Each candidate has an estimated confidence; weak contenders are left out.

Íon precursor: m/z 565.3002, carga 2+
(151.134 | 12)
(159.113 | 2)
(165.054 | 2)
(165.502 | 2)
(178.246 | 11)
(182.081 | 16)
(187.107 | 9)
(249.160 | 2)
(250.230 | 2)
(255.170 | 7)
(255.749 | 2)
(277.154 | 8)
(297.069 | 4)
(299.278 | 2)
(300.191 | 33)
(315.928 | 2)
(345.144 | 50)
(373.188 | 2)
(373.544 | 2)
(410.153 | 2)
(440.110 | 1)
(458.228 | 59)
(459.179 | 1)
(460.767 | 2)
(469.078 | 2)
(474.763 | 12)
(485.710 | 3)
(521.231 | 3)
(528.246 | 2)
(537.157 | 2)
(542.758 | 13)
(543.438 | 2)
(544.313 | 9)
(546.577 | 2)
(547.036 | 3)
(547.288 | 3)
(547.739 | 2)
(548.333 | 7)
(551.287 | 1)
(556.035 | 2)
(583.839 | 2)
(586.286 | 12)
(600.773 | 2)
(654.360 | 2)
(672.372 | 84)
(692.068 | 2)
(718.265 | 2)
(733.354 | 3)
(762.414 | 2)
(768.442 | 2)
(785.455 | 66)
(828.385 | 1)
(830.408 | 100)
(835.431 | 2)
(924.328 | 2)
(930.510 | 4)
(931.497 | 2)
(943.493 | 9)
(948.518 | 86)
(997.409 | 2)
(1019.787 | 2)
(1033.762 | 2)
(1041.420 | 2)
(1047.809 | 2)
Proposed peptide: SVLPFQIYY 99%
Formula: C57H80N10O14
Theoretical neutral mass: 1128.5855 Da
Mass error: +0.3 ppm
Matched intensity: 81%
Bond coverage: 7 of 8
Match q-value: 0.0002
Residues the ladder does not order: S1-V2
Peaks accounted for: 182.08 is y1 | 345.14 is y2 | 458.23 is y3 | 586.29 is y4 | 733.35 is y5 | 830.41 is y6 | 943.49 is y7 | 187.11 is b2 | 300.19 is b3 | 544.31 is b5 | 672.37 is b6 | 785.46 is b7 | 948.52 is b8 | 654.36 is b6-H2O | 930.51 is b8-H2O | 931.50 is b8-NH3 | 159.11 is a2 | 249.16 is internal-IY-CO | 277.15 is internal-IY | 373.19 is internal-PFQ

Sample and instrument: The sample under study is from Homo sapiens. Sample conditions: material: CD34-enriched hematopoietic progenitor cells from mobilized blood; clinical group: benign (no hematological malignancy); extract: HLA class I peptides (W6/32 immunoaffinity); method: nano-LC-MS/MS, Orbitrap Fusion Lumos, CID, positive. Digestion protocol: none (no protease). Fragmentation was done with CID.